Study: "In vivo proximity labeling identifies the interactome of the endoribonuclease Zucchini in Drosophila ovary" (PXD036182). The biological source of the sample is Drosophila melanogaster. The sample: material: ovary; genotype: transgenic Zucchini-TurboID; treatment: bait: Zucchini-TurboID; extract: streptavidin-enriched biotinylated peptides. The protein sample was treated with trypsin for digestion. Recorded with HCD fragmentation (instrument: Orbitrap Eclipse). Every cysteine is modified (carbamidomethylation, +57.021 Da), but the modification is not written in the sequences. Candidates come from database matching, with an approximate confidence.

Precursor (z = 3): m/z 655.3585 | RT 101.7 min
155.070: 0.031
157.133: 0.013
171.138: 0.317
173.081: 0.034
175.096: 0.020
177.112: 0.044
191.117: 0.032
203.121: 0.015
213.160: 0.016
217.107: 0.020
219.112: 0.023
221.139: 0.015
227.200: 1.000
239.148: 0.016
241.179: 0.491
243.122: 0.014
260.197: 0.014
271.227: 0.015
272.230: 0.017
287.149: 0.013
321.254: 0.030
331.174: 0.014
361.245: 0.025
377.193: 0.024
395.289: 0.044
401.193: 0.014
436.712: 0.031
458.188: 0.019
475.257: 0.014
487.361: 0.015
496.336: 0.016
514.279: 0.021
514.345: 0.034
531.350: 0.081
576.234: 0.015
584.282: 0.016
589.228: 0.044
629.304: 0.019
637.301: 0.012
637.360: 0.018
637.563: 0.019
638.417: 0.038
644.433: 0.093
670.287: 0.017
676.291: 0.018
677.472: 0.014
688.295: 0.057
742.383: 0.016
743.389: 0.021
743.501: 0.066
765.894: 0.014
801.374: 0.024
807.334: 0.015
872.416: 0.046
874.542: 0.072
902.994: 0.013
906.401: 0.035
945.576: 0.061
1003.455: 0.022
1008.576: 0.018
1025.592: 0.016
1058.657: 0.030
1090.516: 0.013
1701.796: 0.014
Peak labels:
| m/z | ion |
|---|---|
| 260.197 | y2 |
| 361.245 | y3 |
| 531.350 | y5 |
| 644.433 | y6 |
| 743.501 | y7 |
| 874.542 | y8 |
| 945.576 | y9 |
| 1058.657 | y10 |
| 219.112 | b2 |
| 676.291 | b7 |
| 807.334 | b8 |
| 906.401 | b9 |
| 1090.516 | b11 |
| 191.117 | a2 |
Peptide call: FAPGSSEMVIAMVIGLTLK
Assignment confidence: very high
Mods: none
Monoisotopic mass: 1963.0522 Da
Precursor error: +0.7 ppm
Backbone bonds with an ion: 11 of 18
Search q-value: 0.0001
Observed mass: 1963.054 Da
Order not shown by the fragments: F1-A2, P3-E7, G15-L16, L18-K19